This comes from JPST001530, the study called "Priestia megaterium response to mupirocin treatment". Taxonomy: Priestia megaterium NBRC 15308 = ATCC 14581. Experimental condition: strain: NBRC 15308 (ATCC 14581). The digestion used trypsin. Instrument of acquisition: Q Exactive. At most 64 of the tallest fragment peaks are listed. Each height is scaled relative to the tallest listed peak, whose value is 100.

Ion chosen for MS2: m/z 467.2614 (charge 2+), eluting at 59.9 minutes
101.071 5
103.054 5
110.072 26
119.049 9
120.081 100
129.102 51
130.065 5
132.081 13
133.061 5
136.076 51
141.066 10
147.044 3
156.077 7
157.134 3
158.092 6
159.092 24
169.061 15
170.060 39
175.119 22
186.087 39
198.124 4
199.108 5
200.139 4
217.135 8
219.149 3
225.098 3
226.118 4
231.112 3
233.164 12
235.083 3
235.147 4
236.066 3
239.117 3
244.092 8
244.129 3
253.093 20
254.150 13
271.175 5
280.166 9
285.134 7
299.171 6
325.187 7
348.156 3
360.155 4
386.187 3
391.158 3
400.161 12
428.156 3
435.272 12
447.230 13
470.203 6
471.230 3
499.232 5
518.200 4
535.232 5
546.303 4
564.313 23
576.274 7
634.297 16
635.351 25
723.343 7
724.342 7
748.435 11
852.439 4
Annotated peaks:
- 175.119: y1 +R
- 435.272: y3 +FI
- 564.313: y4 +E
- 635.351: y5 +A
- 748.435: y6 +L
- 186.087: b2 +AN
- 299.171: b3 +L
- 546.303: y4-H2O
- 169.061: b2-NH3
- 158.092: a2
- 271.175: a3
- 348.156: internal AEF
- 120.081: imm. F
Potential peptides:
1. ANLAEFIR | near certain
Mods: none
Calculated monoisotopic mass: 932.5080 Da
Precursor error: +0.3 ppm
Matched intensity: 36%
Cleavages seen: 5 of 7
Protein match: Diacylglycerol kinase (dagK, A0A0B6AQ41)
Protein positions: 230-237
Stretches of unproven order: A1-N2, F6-I7